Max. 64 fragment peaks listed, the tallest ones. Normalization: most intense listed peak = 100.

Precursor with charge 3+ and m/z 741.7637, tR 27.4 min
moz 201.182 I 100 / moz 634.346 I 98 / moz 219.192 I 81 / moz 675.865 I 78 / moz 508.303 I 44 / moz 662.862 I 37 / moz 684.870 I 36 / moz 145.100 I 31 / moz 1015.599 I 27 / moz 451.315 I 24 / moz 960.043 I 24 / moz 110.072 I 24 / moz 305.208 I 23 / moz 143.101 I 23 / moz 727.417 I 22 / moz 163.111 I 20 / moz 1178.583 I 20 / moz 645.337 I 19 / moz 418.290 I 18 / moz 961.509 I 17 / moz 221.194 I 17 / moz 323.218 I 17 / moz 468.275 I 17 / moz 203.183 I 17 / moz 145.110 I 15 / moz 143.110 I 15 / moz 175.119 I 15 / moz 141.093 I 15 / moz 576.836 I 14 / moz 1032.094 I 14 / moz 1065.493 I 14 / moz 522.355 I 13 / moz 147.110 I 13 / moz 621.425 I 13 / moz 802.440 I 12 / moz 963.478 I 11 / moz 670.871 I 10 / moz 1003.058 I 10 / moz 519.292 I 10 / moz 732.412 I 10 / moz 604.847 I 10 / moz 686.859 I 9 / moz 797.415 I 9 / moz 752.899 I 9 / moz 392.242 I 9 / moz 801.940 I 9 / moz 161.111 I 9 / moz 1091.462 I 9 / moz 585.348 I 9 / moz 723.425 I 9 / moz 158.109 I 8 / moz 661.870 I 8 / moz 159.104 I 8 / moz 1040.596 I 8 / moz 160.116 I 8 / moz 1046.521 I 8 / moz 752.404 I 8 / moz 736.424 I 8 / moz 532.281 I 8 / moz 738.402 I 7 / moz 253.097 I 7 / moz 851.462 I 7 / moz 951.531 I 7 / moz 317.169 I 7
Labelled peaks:
m/z 110.07: immonium H
m/z 451.32: y1
m/z 468.28: b1
m/z 508.30: b3²⁺
m/z 522.36: y2
m/z 576.84: b4²⁺
m/z 604.85: y8²⁺
m/z 621.43: y3
m/z 645.34: b5²⁺
m/z 686.86: b6-H2O²⁺
m/z 752.40: b7²⁺
m/z 752.90: b7²⁺ isotope
m/z 801.94: b8²⁺
m/z 802.44: b8²⁺ isotope
m/z 851.46: b9²⁺
m/z 1015.60: b3
Candidate: [iTRAQ8plex]-YK[iTRAQ8plex]DHDTIVVAK[iTRAQ8plex] with a sodium ion in place of a proton (+21.982 Da) (unlocalised)
Conf.: 90%
Competing matches: none
Protein's organism: Penaeus vannamei

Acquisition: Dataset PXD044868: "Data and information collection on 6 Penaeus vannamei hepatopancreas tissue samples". Organism of origin: Penaeus vannamei. Experimental condition: material: hepatopancreas; treatment: white spot syndrome virus infection; time: 12 h post infection. Proteins were cut into peptides with trypsin. The experiment used Q Exactive HF as its mass spectrometer.